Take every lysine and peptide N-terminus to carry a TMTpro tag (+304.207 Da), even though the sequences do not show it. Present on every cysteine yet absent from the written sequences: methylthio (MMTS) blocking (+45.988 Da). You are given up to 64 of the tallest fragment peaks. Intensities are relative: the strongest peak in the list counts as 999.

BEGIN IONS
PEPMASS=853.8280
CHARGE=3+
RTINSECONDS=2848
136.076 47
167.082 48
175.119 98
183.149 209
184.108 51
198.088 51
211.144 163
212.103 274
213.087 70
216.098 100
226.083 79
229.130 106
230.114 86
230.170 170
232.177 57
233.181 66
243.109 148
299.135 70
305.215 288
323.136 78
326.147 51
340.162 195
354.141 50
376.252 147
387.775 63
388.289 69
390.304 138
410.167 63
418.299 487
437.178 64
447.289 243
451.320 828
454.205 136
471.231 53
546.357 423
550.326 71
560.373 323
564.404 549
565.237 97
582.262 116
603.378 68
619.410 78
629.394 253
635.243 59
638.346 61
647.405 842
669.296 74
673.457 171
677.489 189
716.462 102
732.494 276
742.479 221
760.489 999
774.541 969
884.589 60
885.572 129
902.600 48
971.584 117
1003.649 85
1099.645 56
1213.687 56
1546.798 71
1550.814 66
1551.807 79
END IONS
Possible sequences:
#1 IQTLPNQNQSQTQPLLK: 99%
Chemical formula: C100[13C]14H193N27[15N]4O34
Monoisotopic mass: 2558.4677 Da
Precursor mass error: -2.2 ppm
Bonds covered: 13 of 16
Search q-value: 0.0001
Source protein: Cell division cycle and apoptosis regulator protein 1 (CCAR1, Q8IX12)
Residues: 205-221
Protein's organism: Homo sapiens
Marked peaks: 451.320 y1, 564.404 y2, 677.489 y3, 774.541 y4, 387.775 y4 2+, 902.600 y5, 1003.649 y6, 418.299 b1, 546.357 b2, 647.405 b3, 760.489 b4, 971.584 b6, 1099.645 b7, 1213.687 b8, 885.572 y5-NH3, 629.394 b3-H2O, 742.479 b4-H2O, 390.304 a1, 619.410 a3, 732.494 a4, 183.149 int LP-CO, 184.108 int PN-CO, 198.088 int QS-H2O, 211.144 int LP, 212.103 int PN, 216.098 int QS, 230.114 int QT, 243.109 int NQ, 340.162 int PNQ, 454.205 int PNQN, 582.262 int PNQNQ, 669.296 int PNQNQS, 305.215 cleaved tag

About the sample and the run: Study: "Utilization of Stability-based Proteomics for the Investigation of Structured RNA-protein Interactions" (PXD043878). The analysed material came from Homo sapiens. Sample conditions: strain: LNCaP; material: nuclear lysate. Cleavage enzyme: trypsin. Tandem mass spectra were obtained on Orbitrap Exploris 480 by means of HCD fragmentation.